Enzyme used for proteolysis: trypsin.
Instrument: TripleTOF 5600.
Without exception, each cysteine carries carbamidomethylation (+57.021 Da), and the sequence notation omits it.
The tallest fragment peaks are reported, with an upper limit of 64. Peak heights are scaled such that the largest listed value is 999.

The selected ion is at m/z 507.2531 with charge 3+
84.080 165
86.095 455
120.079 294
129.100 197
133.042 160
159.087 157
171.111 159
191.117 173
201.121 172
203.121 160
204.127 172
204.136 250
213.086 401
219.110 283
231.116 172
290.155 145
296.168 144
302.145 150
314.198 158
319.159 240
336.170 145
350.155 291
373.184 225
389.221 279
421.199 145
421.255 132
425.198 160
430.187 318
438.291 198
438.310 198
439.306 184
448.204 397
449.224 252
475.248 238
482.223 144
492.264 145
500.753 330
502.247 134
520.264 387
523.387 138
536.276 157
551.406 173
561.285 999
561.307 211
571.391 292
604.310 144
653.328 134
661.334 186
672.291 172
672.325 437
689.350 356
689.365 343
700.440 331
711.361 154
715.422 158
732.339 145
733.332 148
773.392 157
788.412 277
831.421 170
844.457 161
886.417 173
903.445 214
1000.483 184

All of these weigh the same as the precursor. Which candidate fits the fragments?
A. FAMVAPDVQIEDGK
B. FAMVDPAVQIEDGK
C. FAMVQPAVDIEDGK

A, sequence FAMVAPDVQIEDGK. Compare the matched b and y ions: 16 for A, 12 for B and 8 for C.

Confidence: 99%
Assignments: 84.080 imm K-NH3, 86.095 imm L/I, 120.079 imm F, 191.117 a2, 203.121 internal MV-CO, 204.136 y2, 213.086 internal PD, 219.110 b2, 231.116 internal MV, 319.159 y3, 336.170 y6-H2O++, 350.155 b3, 430.187 y4-H2O, 448.204 y4, 449.224 b4, 492.264 a5, 500.753 y9++, 502.247 b5-H2O, 520.264 b5, 536.276 y10++, 561.285 y5, 672.325 y6-NH3, 689.350 y6, 732.339 b7, 788.412 y7, 831.421 b8, 886.417 y8-NH3, 903.445 y8, 1000.483 y9